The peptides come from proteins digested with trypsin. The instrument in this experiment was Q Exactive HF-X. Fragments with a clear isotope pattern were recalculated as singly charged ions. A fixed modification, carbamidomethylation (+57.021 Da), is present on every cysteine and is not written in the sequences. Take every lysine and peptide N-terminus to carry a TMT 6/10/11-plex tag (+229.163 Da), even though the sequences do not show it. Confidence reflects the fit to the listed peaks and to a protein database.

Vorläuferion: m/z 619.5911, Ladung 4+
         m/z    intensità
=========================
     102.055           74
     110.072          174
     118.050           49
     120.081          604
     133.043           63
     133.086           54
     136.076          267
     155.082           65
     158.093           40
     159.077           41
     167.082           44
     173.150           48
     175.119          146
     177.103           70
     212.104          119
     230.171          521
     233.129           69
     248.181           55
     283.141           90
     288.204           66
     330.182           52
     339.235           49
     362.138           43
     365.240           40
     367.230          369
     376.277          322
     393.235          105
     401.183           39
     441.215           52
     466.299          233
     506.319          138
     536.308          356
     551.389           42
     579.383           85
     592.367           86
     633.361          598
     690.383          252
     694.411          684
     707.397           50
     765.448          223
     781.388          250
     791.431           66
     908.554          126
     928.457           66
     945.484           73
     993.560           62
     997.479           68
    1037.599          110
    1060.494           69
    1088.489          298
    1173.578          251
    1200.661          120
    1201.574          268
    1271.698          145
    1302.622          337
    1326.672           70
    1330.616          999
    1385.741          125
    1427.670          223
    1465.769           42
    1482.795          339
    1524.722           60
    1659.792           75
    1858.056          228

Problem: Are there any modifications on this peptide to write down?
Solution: No, nothing to report.

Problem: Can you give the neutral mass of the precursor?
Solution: That works out to 2474.335 Da: (m/z − 1.00728) × 4.

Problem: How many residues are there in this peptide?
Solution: It has 18 residues.

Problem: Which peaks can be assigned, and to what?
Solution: 175.119 [y1] | 908.554 [y6] | 1037.599 [y7] | 1200.661 [y8] | 1271.698 [y9] | 1385.741 [y10] | 1482.795 [y11] | 367.230 [b1] | 466.299 [b2] | 579.383 [b3] | 694.411 [b4] | 765.448 [b5] | 993.560 [b7] | 158.093 [y1-NH3] | 1465.769 [y11-NH3] | 339.235 [a1] | 551.389 [a3] | 283.141 [int. PNA] | 102.055 [E immonium] | 110.072 [H immonium] | 120.081 [F immonium] | 136.076 [Y immonium] | 230.171 [intact tag]

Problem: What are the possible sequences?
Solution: HVLDALDPNAYEAFKASR
Confidence in the match: 99%

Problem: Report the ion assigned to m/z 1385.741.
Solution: Peak m/z 1385.741 -> y10: the last 10 residues (NAYEAFKASR), charge 1+.

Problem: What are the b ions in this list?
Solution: b1, b2, b3, b4, b5 and b7.

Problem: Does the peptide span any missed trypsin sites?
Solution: Cleavage was missed after K15, for a total of 1.

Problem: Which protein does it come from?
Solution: DNA ligase 3 (LIG3, P49916), residues 428 to 445.